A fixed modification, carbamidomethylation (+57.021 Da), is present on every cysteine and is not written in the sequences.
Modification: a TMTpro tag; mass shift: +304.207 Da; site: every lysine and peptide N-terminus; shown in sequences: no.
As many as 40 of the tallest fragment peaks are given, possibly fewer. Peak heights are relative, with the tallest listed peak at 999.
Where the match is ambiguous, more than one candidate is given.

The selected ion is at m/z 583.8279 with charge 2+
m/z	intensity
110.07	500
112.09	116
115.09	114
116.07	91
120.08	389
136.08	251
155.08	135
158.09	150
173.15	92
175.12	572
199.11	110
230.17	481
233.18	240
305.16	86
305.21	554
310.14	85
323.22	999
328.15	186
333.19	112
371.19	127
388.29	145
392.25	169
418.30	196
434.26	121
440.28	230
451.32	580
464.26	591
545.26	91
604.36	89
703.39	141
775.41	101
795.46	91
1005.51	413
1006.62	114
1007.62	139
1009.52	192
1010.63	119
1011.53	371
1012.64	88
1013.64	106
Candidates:
- SPVDAAFR	50%
- none of these	50%
Precursor neutral mass: 1165.641 Da
Peak annotations: 175.12 (y1), 464.26 (y4), 775.41 (y7), 392.25 (b1), 703.39 (b4), 158.09 (y1-NH3), 305.16 (y2-NH3), 112.09 (imm. R-NH3), 120.08 (imm. F), 305.21 (whole tag)

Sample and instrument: Organism of origin: Homo sapiens. Digestion of the proteins employed trypsin. Fragment spectra were generated by HCD and measured on Orbitrap Exploris 480.